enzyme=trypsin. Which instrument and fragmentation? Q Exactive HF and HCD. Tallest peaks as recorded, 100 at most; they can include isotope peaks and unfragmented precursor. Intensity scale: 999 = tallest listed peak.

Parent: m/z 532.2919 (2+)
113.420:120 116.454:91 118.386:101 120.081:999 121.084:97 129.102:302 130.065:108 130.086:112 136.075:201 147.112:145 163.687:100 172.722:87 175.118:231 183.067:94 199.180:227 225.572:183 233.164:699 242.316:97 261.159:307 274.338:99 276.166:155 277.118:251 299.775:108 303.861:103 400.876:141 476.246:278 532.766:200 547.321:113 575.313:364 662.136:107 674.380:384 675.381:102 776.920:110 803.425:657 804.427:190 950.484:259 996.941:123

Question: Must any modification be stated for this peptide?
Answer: Nope.

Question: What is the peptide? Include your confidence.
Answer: IFEVVAETR, 0.99

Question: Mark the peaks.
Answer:
- imm(F), 120.081
- imm(F) isotope, 121.084
- y1, 175.118
- a2, 233.164
- b2, 261.159
- y2, 276.166
- int. FE, 277.118
- y4, 476.246
- y5, 575.313
- y6, 674.380
- y6 isotope, 675.381
- y7, 803.425
- y7 isotope, 804.427
- y8, 950.484

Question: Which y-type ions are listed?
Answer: y1, y2, y4, y5, y6, y7 and y8.

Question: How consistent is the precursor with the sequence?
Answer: The m/z should be 532.2928 in theory, so the error is -1.6 ppm.

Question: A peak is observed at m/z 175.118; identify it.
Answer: Ion: y1. m/z: 175.118. Corresponds to the last residue (R), charge 1+.

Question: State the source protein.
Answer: K(+) efflux antiporter 3, chloroplastic (KEA3, Q9M0Z3, Arabidopsis thaliana), residues 326 to 334 (other genes whose proteins hold it: 2).